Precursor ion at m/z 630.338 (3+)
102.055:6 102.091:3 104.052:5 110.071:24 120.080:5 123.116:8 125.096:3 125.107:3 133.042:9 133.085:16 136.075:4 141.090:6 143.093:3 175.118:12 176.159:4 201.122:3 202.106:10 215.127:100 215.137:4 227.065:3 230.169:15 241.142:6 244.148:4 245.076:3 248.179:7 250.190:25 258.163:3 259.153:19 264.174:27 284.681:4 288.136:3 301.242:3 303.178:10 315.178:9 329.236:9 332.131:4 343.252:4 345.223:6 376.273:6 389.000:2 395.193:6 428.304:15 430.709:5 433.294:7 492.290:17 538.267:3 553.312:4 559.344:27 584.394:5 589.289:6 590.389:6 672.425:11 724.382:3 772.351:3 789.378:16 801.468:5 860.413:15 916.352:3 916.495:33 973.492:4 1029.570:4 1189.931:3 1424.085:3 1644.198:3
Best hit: [TMT6plex]-VVMLEDLAC[Carbamidomethyl]HFGLR
Certainty: almost certain, 99%
Other contenders: n/a
PTMs: a TMT 6/10/11-plex tag on the N-terminus and carbamidomethylation on C9 | Explained intensity: 44% | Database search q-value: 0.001 | Protein: DDRGK domain-containing protein 1 (NEMVEDRAFT_v1g98787, A7RZE8) | Precursor neutral mass: 1887.992 Da
Marked peaks:
b(6) 916.495
b(3) 559.344
Imm-H 110.071
y(4) 492.290
y(6) 789.378
b(2) 428.304
intact tag 230.169
y(7) 860.413
y(1) 175.118
b(4) 672.425
b(1) 329.236
y(5) 2+ 315.178
Imm-C(cam) 133.042
Imm-E 102.055
y(3) 345.223
y(6) 2+ 395.193
Imm-F 120.080
Imm-M 104.052
b(5) 801.468
y(7) 2+ 430.709
b(7) 1029.570
y(8) 973.492
a(1) 301.242
y(6)-NH3 772.351

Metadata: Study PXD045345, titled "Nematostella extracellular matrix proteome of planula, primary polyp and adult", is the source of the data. Sample source (organism): Nematostella vectensis. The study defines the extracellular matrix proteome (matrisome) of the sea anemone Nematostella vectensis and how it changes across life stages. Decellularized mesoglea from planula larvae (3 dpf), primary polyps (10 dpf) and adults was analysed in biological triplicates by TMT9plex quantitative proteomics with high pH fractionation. Sample details: material: decellularized mesoglea (extracellular matrix). Digestion: trypsin. The instrument in this experiment was Q Exactive.